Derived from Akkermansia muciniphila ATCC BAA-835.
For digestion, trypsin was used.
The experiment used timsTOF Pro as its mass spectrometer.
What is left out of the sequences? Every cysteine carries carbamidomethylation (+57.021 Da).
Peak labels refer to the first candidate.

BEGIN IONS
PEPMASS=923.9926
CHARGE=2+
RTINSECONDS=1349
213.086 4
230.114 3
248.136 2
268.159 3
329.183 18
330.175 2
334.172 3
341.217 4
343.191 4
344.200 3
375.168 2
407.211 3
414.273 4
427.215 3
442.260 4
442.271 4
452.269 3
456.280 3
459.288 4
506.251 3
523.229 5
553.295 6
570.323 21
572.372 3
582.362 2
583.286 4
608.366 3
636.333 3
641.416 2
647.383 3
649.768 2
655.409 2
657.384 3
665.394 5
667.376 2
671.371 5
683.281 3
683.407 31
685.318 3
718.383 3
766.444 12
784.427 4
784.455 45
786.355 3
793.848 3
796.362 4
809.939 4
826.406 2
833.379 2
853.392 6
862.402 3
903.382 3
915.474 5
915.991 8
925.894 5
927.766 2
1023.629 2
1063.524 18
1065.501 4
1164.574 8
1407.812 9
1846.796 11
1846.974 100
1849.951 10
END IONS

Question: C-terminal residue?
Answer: Arginine, i.e. R.

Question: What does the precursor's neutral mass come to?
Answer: It comes to 1845.971 Da, via (m/z − 1.00728) × 2.

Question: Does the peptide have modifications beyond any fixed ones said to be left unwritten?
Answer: Modified: yes (oxidation on M12).

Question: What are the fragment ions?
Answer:
m/z 407.211: y3
m/z 683.281: y5
m/z 796.362: y6
m/z 853.392: y7
m/z 1063.524: y9
m/z 1164.574: y10
m/z 230.114: b2
m/z 329.183: b3
m/z 442.271: b4
m/z 570.323: b5
m/z 683.407: b6
m/z 784.455: b7
m/z 213.086: b2-NH3
m/z 553.295: b5-NH3
m/z 665.394: b6-H2O
m/z 766.444: b7-H2O
m/z 414.273: a4
m/z 655.409: a6
m/z 915.474: prec-NH3 2+
m/z 1846.974: prec
m/z 341.217: int(QVL)
m/z 456.280: int(LQIT)

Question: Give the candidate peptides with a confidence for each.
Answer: TQVLQITPIGLM(+15.99)EMTR [0.85]; TQVLQITPIGLMEM(+15.99)TR [0.10]
The fragments leave the site open.

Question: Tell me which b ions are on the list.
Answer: b2, b3, b4, b5, b6 and b7.

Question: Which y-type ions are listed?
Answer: y3, y5, y6, y7, y9 and y10.

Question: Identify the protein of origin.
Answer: Ribonuclease G (Amuc_0541, B2UP09), residues 387 to 402.

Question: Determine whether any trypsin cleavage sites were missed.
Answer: Zero missed sites.